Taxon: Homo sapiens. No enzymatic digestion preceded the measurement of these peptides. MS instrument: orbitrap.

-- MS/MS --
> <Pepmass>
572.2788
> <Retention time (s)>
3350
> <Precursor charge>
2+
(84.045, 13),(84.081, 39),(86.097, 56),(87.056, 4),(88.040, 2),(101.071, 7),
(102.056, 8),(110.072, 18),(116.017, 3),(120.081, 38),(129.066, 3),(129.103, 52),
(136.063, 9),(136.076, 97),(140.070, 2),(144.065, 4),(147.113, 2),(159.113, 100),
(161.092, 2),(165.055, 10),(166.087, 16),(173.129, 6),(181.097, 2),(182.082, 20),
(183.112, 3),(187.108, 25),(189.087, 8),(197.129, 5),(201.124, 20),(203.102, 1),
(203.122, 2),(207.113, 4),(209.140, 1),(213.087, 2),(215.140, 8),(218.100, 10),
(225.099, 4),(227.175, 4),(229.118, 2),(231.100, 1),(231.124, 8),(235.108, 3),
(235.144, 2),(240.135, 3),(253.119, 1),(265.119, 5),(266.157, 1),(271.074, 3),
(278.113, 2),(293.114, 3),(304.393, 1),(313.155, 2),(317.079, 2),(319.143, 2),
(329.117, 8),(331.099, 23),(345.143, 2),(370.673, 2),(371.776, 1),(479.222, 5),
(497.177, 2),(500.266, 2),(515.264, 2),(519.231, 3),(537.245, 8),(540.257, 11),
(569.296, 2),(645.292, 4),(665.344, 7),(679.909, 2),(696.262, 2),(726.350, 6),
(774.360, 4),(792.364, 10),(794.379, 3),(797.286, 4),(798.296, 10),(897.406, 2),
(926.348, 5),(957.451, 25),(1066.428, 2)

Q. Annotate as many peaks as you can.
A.
  166.09 y1
  313.16 y2
  537.25 y4
  665.34 y5
  794.38 y6
  957.45 y7
  187.11 b2
  479.22 b4
  519.23 y4-H2O
  726.35 b6-H2O
  159.11 a2
  207.11 SF-CO internal
  225.10 HS internal
  235.11 SF internal
  265.12 YE-CO internal
  293.11 YE internal
  500.27 KHSF internal
  84.05 imm E-H2O
  84.08 imm K-NH3
  102.06 imm E
  110.07 imm H
  120.08 imm F
  136.08 imm Y

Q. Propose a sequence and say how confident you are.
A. SVYEKHSFF
Posterior probability: 0.99

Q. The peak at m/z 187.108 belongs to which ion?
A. m/z 187.108 is labelled b2, which refers to the first 2 residues (SV), charge 1+.

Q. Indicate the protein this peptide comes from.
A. Protein Lines homolog 1 (LINS1, Q8NG48), residues 354 to 362.

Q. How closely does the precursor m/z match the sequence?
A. The computed m/z is 572.2771; the error is therefore +3.0 ppm.